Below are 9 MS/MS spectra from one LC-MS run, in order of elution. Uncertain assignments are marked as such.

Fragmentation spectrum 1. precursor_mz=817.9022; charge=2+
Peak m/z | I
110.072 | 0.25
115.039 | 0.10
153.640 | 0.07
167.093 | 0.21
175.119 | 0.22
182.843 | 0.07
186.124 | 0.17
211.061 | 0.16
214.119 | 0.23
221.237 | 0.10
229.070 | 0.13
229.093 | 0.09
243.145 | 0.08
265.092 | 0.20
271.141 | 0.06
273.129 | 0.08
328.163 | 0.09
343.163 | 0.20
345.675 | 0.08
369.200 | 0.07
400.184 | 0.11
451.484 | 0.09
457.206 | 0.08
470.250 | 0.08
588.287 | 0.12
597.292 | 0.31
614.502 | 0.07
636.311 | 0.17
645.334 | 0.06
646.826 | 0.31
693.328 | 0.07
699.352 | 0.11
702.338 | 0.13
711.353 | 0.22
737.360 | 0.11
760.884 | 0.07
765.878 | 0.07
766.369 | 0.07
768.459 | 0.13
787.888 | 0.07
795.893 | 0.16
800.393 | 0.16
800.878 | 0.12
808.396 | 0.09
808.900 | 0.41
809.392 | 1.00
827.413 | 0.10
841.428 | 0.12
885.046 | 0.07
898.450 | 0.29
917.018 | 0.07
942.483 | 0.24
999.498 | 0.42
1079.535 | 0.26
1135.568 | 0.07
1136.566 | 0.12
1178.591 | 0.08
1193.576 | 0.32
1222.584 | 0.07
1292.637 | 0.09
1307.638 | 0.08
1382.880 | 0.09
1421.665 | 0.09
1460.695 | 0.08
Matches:
1) NNVEVHTAQTQTHR, very high, 99%
Calculated mass: 1633.7921 Da
Error: -1.4 ppm
Matched intensity: 35%
Order not shown by the fragments: A8-Q11, T12-H13
What each peak is: y1 at 175.12; y7 at 841.43; y8 at 942.48; y9 at 1079.54; y10 at 1178.59; y11 at 1307.64; y13++ at 760.88; b2 at 229.09; b3 at 328.16; b4 at 457.21; b6 at 693.33; b11 at 1222.58; b13 at 1460.70; parent-H2O++ at 808.90; parent-NH3++ at 809.39; internal NVE at 343.16; imm H at 110.07

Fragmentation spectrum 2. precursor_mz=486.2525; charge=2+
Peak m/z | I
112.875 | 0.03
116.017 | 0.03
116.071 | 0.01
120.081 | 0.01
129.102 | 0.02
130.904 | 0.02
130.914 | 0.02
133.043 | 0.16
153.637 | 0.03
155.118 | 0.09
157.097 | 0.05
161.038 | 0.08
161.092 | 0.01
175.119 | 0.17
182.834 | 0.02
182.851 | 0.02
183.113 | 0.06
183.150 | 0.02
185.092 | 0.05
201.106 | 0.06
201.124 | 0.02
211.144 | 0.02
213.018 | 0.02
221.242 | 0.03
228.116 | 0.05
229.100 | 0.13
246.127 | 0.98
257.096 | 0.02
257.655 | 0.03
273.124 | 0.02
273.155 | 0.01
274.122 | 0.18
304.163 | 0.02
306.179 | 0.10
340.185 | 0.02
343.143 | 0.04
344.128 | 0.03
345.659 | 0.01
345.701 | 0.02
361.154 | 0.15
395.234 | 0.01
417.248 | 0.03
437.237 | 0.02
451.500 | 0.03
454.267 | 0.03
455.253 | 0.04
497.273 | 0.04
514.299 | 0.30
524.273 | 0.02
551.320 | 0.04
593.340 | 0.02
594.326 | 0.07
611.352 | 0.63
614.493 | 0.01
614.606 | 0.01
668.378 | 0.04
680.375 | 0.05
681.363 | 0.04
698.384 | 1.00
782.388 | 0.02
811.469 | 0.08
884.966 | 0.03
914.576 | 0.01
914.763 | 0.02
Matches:
1) C[+57.0215]LSPPLER, very high, 99%
Calculated mass: 970.4906 Da
Error: -0.2 ppm
Matched intensity: 79%
Protein match: Histone demethylase JHD2 (JHD2, P47156)
Species: Saccharomyces cerevisiae
Order not shown by the fragments: none
What each peak is: y1 at 175.12; y2 at 304.16; y3 at 417.25; y4 at 514.30; y4++ at 257.66; y5 at 611.35; y5++ at 306.18; y6 at 698.38; y7 at 811.47; b2 at 274.12; b3 at 361.15; y4-NH3 at 497.27; y5-H2O at 593.34; y5-NH3 at 594.33; y6-H2O at 680.38; y6-NH3 at 681.36; b3-H2O at 343.14; a1 at 133.04; a2 at 246.13; internal SP-CO at 157.10; internal LS-H2O at 183.11; internal PL-CO at 183.15; internal SP at 185.09; internal LS at 201.12; internal PL at 211.14; internal PLE at 340.19; internal PPLE at 437.24

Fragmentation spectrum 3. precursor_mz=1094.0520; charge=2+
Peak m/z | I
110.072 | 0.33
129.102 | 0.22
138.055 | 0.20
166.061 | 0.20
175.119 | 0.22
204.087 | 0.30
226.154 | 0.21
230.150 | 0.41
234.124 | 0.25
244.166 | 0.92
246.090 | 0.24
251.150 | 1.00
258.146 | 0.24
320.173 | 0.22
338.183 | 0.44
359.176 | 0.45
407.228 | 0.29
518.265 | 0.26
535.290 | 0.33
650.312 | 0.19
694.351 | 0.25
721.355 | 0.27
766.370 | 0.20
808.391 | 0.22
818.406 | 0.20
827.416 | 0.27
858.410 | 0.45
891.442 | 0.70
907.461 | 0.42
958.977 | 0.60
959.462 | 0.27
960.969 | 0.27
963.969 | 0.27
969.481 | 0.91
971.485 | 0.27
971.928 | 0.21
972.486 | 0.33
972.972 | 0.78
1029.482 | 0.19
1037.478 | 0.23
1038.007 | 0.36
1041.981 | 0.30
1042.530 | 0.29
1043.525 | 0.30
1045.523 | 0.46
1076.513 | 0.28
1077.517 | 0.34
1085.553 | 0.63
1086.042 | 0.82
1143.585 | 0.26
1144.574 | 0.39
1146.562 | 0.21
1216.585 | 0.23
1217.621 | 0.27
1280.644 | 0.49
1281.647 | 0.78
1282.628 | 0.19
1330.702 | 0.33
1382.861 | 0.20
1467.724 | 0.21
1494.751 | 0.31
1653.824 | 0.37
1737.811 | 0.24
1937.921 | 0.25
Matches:
1) LHSLNENVHTALHADQYPK, very high, 99%
Calculated mass: 2186.0869 Da
Error: +1.2 ppm
Matched intensity: 41%
Protein match: Histone demethylase JHD2 (JHD2, P47156)
Species: Saccharomyces cerevisiae
Order not shown by the fragments: L1-H2, L4-E6, P18-K19
What each peak is: y2 at 244.17; y3 at 407.23; y4 at 535.29; y5 at 650.31; y6 at 721.36; y7 at 858.41; y8 at 971.49; y9 at 1042.53; y10 at 1143.59; y11 at 1280.64; b2 at 251.15; b3 at 338.18; b6 at 694.35; b7 at 808.39; b8 at 907.46; b11 at 1216.59; b17++ at 972.49; y1-H2O at 129.10; y2-H2O at 226.15; y4-NH3 at 518.27; b3-H2O at 320.17; b15-NH3++ at 818.41; b17-NH3++ at 963.97; parent-NH3++ at 1085.55; imm H at 110.07; y9 isotope at 1043.53

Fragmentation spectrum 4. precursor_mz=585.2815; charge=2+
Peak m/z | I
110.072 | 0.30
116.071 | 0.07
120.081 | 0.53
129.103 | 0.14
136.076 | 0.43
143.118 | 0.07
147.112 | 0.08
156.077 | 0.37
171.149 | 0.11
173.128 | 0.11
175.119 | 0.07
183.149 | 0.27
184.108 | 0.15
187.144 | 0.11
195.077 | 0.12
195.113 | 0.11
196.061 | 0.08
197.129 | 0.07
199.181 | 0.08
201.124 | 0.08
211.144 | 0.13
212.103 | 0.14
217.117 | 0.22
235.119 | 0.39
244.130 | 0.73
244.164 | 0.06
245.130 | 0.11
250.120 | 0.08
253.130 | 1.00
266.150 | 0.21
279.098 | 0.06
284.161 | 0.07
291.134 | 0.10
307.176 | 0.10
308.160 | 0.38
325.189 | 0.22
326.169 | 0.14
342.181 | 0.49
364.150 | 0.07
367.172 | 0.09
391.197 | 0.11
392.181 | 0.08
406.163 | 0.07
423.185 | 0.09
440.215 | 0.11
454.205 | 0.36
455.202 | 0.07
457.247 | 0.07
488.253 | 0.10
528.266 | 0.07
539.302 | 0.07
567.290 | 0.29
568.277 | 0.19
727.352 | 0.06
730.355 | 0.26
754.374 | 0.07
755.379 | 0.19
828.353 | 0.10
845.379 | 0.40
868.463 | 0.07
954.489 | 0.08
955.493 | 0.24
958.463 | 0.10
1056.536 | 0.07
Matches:
1) NPIDYLSNPH, very high, 99%
Calculated mass: 1168.5513 Da
Error: -2.4 ppm
Matched intensity: 55%
Protein match: Histone demethylase JHD2 (JHD2, P47156)
Species: Saccharomyces cerevisiae
Order not shown by the fragments: none
What each peak is: y1 at 156.08; y2 at 253.13; y3 at 367.17; y4 at 454.21; y5 at 567.29; y6 at 730.36; y7 at 845.38; y8 at 958.46; y9++ at 528.27; b2 at 212.10; b3 at 325.19; b4 at 440.22; y2-H2O at 235.12; y7-NH3 at 828.35; b2-NH3 at 195.08; b3-H2O at 307.18; b3-NH3 at 308.16; b4-NH3 at 423.19; a2 at 184.11; internal LS-CO at 173.13; internal PI-CO at 183.15; internal LS at 201.12; internal PI at 211.14; internal DY at 279.10; internal PID at 326.17; internal IDY at 392.18; imm H at 110.07; imm Y at 136.08

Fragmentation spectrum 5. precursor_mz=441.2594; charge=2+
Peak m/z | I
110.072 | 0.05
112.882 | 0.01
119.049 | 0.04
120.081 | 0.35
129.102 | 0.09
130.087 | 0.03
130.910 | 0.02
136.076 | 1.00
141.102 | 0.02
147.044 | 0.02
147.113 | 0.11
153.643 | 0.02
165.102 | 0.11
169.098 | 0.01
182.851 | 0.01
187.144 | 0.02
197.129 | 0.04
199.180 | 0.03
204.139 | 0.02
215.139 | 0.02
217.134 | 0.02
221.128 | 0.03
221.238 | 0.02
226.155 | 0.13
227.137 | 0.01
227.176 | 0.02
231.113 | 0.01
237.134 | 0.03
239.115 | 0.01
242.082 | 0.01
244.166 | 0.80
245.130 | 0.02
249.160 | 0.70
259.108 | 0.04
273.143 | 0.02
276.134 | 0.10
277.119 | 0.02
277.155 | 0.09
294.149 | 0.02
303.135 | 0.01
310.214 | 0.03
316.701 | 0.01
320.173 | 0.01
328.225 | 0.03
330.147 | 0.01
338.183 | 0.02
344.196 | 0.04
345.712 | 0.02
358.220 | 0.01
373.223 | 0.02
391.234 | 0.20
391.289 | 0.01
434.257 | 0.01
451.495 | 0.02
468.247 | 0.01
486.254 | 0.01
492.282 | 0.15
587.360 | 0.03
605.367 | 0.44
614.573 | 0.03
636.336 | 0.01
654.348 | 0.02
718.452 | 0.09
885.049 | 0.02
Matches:
1) YIITFPK, very high, 99%
Calculated mass: 880.5058 Da
Error: -1.8 ppm
Matched intensity: 83%
Protein match: Histone demethylase JHD2 (JHD2, P47156)
Species: Saccharomyces cerevisiae
Order not shown by the fragments: none
What each peak is: y1 at 147.11; y2 at 244.17; y3 at 391.23; y4 at 492.28; y5 at 605.37; y6 at 718.45; b2 at 277.16; y1-H2O at 129.10; y1-NH3 at 130.09; y2-H2O at 226.16; y2-NH3 at 227.14; y3-H2O at 373.22; y5-H2O at 587.36; a2 at 249.16; internal IT-CO at 187.14; internal IT-H2O at 197.13; internal II-CO at 199.18; internal IT at 215.14; internal FP-CO at 217.13; internal II at 227.18; internal FP at 245.13; internal IIT-H2O at 310.21; internal IIT at 328.23; imm F at 120.08; imm Y at 136.08

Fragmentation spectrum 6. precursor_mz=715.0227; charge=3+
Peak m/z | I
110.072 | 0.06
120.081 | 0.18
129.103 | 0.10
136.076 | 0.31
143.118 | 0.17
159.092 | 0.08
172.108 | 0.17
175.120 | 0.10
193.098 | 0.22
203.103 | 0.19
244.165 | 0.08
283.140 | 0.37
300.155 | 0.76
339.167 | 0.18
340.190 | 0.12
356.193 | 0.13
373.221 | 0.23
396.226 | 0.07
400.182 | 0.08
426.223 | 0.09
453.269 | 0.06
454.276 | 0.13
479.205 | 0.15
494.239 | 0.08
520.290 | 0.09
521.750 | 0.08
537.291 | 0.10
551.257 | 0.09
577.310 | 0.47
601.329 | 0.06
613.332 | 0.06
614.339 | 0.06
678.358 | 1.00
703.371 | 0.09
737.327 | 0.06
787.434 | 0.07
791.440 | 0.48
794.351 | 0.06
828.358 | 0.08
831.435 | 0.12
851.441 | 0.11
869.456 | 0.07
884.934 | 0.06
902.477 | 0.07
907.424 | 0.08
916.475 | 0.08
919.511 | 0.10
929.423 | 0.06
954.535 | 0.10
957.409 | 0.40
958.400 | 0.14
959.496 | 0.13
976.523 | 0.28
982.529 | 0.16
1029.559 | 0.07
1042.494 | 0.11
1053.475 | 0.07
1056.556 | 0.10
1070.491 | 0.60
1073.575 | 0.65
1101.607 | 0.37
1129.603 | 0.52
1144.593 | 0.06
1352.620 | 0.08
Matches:
1) YGADIH[+57.0215]NELPGQITGFPTR, very low, 35%
2) [+57.0215]-YGADIHNELPGQITGFPTR, very low, 20%
3) YGAD[+57.0215]IHNELPGQITGFPTR, very low, 10%
What each peak is for the leading candidate: y1 at 175.12; y3 at 373.22; y4 at 520.29; y5 at 577.31; y6 at 678.36; y7 at 791.44; y7++ at 396.23; y8 at 919.51; y9 at 976.52; y10 at 1073.58; y10++ at 537.29; b7 at 828.36; b8 at 957.41; b8++ at 479.21; b9 at 1070.49; b12 at 1352.62; y3-NH3 at 356.19; y8-NH3 at 902.48; y9-NH3 at 959.50; y10-NH3 at 1056.56; b9-NH3 at 1053.48; a2 at 193.10; a9 at 1042.49; internal PGQ at 283.14; internal ADI at 300.16; internal ELP at 340.19; internal ADIH[+57.0215] at 494.24; internal IH[+57.0215]NE at 551.26; imm H at 110.07; imm F at 120.08; imm Y at 136.08

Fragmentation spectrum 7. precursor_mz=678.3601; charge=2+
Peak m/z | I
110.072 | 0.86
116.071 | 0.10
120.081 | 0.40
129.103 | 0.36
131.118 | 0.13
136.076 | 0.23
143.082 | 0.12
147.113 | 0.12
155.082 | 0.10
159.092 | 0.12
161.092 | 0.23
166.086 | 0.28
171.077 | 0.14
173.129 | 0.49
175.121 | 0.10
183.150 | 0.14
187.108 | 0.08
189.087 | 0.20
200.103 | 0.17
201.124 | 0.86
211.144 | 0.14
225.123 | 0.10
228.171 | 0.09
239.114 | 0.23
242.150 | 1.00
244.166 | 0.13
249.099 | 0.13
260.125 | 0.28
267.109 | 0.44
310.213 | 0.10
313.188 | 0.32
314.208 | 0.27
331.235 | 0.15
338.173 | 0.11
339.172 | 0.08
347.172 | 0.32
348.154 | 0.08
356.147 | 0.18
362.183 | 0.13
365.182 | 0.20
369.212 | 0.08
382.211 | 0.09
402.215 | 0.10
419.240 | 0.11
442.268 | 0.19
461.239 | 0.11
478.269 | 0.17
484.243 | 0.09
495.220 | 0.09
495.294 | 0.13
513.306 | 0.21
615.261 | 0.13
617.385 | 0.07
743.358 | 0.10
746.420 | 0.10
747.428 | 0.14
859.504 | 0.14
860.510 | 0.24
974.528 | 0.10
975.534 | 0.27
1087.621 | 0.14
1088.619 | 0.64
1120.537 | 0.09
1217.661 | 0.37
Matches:
1) HELDIEVVPFR as its M+2 isotope, high, 90%
Calculated mass: 1352.7089 Da
Matched intensity: 32%
Protein match: Sulfate adenylyltransferase (MET3, P08536)
Species: Saccharomyces cerevisiae
Order not shown by the fragments: H1-E2, E6-V8, P9-F10
What each peak is: y1 at 175.12; y3 at 419.24; y6 at 746.42; y7 at 859.50; y8 at 974.53; y9 at 1087.62; b2 at 267.11; b4 at 495.22; y3-NH3 at 402.22; b2-H2O at 249.10; b3-H2O at 362.18; a2 at 239.11; imm H at 110.07; imm F at 120.08; y6 isotope at 747.43; y7 isotope at 860.51; y8 isotope at 975.53; y9 isotope at 1088.62

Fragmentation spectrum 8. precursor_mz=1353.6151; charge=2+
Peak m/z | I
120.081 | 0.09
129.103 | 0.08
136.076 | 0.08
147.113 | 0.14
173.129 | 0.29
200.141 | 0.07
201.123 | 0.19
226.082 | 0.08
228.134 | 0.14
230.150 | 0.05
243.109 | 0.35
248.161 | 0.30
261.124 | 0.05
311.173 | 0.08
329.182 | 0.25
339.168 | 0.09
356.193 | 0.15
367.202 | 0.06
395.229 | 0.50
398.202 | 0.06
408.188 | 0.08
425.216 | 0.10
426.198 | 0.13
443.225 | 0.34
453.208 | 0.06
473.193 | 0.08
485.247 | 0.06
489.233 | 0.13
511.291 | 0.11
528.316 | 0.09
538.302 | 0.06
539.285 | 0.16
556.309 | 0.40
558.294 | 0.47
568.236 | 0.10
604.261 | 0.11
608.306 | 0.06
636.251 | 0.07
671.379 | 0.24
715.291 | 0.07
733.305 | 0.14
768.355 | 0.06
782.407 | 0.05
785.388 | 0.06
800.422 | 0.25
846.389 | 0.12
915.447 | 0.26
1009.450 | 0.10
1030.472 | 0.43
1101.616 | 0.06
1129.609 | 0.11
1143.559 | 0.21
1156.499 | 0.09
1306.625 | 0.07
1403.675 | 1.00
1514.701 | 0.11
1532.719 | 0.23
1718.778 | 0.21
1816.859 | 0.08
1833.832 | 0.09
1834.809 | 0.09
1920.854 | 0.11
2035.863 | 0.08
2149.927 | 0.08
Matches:
1) SIQNLNN[+0.9840]SDGEEPYIDDELYFTK as its M+1 isotope, high, 85%
Calculated mass: 2704.2028 Da
Matched intensity: 83%
Protein match: Histone demethylase JHD2 (JHD2, P47156)
Species: Saccharomyces cerevisiae
Order not shown by the fragments: S1-I2, S8-D9, G10-E11
What each peak is: y1 at 147.11; y2 at 248.16; y3 at 395.23; y4 at 558.29; y5 at 671.38; y6 at 800.42; y7 at 915.45; y8 at 1030.47; y9 at 1143.56; y10 at 1306.63; y11 at 1403.68; y12 at 1532.72; y14 at 1718.78; y16 at 1920.85; y17 at 2035.86; y18 at 2149.93; b2 at 201.12; b3 at 329.18; b4 at 443.23; b5 at 556.31; b7 at 785.39; y1-H2O at 129.10; y2-H2O at 230.15; y6-H2O at 782.41; y12-H2O at 1514.70; b3-H2O at 311.17; b4-H2O at 425.22; b4-NH3 at 426.20; b5-H2O at 538.30; b5-NH3 at 539.29; b7-NH3 at 768.36; a2 at 173.13; a5 at 528.32; internal NL-CO at 200.14; internal NL at 228.13; internal QN at 243.11; internal PY at 261.12; internal IQN at 356.19; internal PYID at 489.23; internal PYIDD at 604.26; internal PYIDDE at 733.31; imm F at 120.08; imm Y at 136.08

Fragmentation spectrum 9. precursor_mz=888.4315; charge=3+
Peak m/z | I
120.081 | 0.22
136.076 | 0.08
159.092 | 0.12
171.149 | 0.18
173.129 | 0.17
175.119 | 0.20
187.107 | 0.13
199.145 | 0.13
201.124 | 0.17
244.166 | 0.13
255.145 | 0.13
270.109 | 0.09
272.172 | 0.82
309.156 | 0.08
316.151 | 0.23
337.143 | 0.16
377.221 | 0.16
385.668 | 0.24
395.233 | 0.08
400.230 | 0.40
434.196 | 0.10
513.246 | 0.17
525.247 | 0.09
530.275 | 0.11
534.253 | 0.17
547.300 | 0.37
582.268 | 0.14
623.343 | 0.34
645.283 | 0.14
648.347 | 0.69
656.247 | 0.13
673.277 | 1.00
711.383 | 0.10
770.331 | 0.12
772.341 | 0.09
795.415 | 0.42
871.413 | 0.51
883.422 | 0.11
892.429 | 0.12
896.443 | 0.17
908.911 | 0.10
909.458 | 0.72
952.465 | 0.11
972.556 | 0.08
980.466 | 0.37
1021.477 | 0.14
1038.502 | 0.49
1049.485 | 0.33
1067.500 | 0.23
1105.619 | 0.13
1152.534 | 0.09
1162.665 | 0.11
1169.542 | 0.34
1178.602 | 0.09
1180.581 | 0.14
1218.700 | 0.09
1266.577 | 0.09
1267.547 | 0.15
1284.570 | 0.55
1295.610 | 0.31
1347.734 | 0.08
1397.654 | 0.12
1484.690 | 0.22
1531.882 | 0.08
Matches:
1) VVPPNGFC[+57.0215]PPLSIDMENFTFQPR as its M+1 isotope, very high, 99%
Calculated mass: 2661.2720 Da
Matched intensity: 67%
Protein match: Histone demethylase JHD2 (JHD2, P47156)
Species: Saccharomyces cerevisiae
Order not shown by the fragments: P3-F7, P9-L11
What each peak is: y1 at 175.12; y2 at 272.17; y3 at 400.23; y4 at 547.30; y5 at 648.35; y6 at 795.42; y7 at 909.46; y8 at 1038.50; y9 at 1169.54; y10 at 1284.57; y11 at 1397.65; y12 at 1484.69; y15++ at 896.44; b2 at 199.15; b7 at 711.38; b8 at 871.41; b11 at 1178.60; y2-NH3 at 255.15; y4-NH3 at 530.28; y7-NH3 at 892.43; y8-NH3 at 1021.48; y10-NH3 at 1267.55; a2 at 171.15; internal LS-CO at 173.13; internal LS at 201.12; internal PPN at 309.16; internal SID at 316.15; internal PPNGF at 513.25; internal PPLSID at 623.34; internal PPNGFC[+57.0215] at 673.28; imm F at 120.08

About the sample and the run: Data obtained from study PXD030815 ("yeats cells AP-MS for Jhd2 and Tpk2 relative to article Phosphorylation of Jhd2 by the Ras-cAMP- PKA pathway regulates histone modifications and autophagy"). The biological material was derived from Saccharomyces cerevisiae. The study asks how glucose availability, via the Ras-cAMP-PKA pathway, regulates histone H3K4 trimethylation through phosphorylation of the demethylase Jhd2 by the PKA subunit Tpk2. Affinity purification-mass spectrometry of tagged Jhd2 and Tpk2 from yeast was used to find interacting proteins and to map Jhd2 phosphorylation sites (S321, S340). Recorded for this sample: material: affinity-purified protein complexes from cell lysate; medium: YPD rich medium; time: grown to OD600 1.0; extract: anti-FLAG or IgG bead affinity purification, on-bead trypsin digest. The digestion used trypsin. MS/MS on Q Exactive HF, fragmentation by HCD.